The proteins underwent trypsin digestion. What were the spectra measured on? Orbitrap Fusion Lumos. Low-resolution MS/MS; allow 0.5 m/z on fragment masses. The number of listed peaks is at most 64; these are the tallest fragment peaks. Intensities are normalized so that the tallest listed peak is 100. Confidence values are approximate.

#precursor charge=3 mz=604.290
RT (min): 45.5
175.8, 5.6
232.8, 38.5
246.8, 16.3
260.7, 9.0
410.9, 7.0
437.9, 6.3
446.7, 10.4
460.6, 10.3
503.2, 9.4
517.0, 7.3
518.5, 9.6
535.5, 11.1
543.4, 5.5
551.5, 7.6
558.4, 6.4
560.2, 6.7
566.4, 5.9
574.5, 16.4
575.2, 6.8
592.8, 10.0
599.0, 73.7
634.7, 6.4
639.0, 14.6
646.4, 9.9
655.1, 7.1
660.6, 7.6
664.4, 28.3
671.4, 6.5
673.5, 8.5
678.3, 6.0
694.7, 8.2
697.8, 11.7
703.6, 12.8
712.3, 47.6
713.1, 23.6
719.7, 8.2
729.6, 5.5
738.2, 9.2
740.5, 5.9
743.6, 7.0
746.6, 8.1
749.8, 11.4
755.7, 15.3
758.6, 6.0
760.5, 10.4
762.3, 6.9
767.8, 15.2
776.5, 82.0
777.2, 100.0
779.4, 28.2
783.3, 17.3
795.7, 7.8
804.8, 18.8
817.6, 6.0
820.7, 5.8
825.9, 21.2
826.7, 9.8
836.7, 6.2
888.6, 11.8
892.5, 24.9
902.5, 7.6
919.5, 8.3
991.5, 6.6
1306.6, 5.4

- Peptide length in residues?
  Length: 14 residues.

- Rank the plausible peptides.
  C[+57.0215]VKFREVLDEC[+57.0215]EAR
Reliability: firm, 99%

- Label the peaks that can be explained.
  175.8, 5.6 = ?
232.8, 38.5 = ?
246.8, 16.3 = ?
260.7, 9.0 = ?
410.9, 7.0 = b_6^2
437.9, 6.3 = y_7-H2O^2
446.7, 10.4 = y_7^2
460.6, 10.3 = b_7^2
503.2, 9.4 = ?
517.0, 7.3 = b_8^2
518.5, 9.6 = ?
535.5, 11.1 = b_4 or y_4
543.4, 5.5 = ?
551.5, 7.6 = ?
558.4, 6.4 = ?
560.2, 6.7 = ?
566.4, 5.9 = ?
574.5, 16.4 = b_9^2
575.2, 6.8 = ?
592.8, 10.0 = ?
599.0, 73.7 = ?
634.7, 6.4 = ?
639.0, 14.6 = y_10^2 or b_10^2
646.4, 9.9 = y_5-H2O
655.1, 7.1 = ?
660.6, 7.6 = ?
664.4, 28.3 = y_5
671.4, 6.5 = ?
673.5, 8.5 = b_5-H2O
678.3, 6.0 = ?
694.7, 8.2 = ?
697.8, 11.7 = ?
703.6, 12.8 = y_11-H2O^2
712.3, 47.6 = y_11^2
713.1, 23.6 = ?
719.7, 8.2 = ?
729.6, 5.5 = ?
738.2, 9.2 = ?
740.5, 5.9 = ?
743.6, 7.0 = ?
746.6, 8.1 = ?
749.8, 11.4 = ?
755.7, 15.3 = ?
758.6, 6.0 = ?
760.5, 10.4 = ?
762.3, 6.9 = y_6-NH3
767.8, 15.2 = ?
776.5, 82.0 = y_12^2
777.2, 100.0 = ?
779.4, 28.2 = y_6
783.3, 17.3 = b_12^2
795.7, 7.8 = ?
804.8, 18.8 = ?
817.6, 6.0 = ?
820.7, 5.8 = b_6
825.9, 21.2 = y_13^2
826.7, 9.8 = ?
836.7, 6.2 = ?
888.6, 11.8 = ?
892.5, 24.9 = y_7
902.5, 7.6 = ?
919.5, 8.3 = b_7
991.5, 6.6 = y_8
1306.6, 5.4 = ?

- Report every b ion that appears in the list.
  b6, b7, b8, b9 and b12.